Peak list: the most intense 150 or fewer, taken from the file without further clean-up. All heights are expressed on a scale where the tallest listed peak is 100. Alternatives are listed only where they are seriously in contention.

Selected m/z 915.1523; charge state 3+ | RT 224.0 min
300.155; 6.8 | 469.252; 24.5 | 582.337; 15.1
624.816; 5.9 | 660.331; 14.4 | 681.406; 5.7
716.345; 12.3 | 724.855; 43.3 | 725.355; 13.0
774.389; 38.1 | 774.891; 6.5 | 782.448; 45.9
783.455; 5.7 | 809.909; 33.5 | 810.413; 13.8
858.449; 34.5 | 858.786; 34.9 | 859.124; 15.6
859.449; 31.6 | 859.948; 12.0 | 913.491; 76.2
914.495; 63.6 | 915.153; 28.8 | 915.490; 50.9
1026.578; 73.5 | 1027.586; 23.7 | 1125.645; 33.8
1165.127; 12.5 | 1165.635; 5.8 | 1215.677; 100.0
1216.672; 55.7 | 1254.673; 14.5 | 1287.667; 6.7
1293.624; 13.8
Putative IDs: {"GIPVDVHKEEGVSAAEVIMTVLHAGGK": "90%"}
PTMs: none; Precursor error: -0.9 ppm; Species: Pseudomonas putida; Measured neutral mass: 2742.435 Da
Fragment assignments:
- internal AEV, 300.155
- y5, 469.252
- y6, 582.337
- y7, 681.406
- y8, 782.448
- y8 M+1, 783.455
- b16²⁺, 809.909
- b16²⁺ M+1, 810.413
- y25³⁺, 858.449
- y25³⁺ M+1, 858.786
- y25³⁺ M+2, 859.124
- y9, 913.491
- y9 M+1, 914.495
- parent³⁺, 915.153
- parent³⁺ M+1, 915.490
- y10, 1026.578
- y10 M+1, 1027.586
- y11, 1125.645

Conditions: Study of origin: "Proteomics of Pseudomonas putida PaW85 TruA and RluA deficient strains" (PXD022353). The sample under study is from Pseudomonas putida KT2440. Recorded for this sample: strain: PaW85 (KT2440 isogenic); material: whole cells; genotype: wild type; medium: M9 glucose + casamino acids; time: mid-log phase. The peptides come from proteins digested with trypsin. Instrument used: LTQ Orbitrap XL.